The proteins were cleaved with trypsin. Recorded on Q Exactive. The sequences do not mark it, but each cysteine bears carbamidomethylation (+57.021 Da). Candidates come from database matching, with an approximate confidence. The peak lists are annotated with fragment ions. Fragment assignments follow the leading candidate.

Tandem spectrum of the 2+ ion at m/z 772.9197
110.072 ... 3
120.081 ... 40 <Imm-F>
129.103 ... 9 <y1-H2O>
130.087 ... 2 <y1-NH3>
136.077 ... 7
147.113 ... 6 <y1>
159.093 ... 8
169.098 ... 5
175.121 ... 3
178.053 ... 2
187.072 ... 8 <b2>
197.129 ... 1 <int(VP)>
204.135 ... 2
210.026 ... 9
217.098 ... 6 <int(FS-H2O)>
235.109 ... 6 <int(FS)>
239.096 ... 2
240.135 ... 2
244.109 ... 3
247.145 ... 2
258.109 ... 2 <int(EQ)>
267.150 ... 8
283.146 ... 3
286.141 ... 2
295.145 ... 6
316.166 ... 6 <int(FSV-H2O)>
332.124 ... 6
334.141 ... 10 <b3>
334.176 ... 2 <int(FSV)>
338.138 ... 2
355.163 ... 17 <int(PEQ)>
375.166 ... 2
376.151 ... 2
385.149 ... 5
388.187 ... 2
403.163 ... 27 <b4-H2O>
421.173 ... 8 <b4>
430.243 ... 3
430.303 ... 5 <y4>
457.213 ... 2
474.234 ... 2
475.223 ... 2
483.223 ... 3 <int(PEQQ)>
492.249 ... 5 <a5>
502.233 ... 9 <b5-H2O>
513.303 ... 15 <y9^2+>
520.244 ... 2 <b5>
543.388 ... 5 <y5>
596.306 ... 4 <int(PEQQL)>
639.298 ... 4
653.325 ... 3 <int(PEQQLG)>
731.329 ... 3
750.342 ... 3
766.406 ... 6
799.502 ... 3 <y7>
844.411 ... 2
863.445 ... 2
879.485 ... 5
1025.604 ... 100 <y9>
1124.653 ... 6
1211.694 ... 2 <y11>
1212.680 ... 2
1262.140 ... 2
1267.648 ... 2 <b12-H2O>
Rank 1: ADFSVPEQQLGLLK (almost certain)
Molecular formula: C70H113N17O22; Bonds covered: 8 of 13; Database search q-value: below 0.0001; Measured neutral mass: 1543.825 Da; Residues whose order the peaks leave open: A1-D2, P6-E7, G11-L13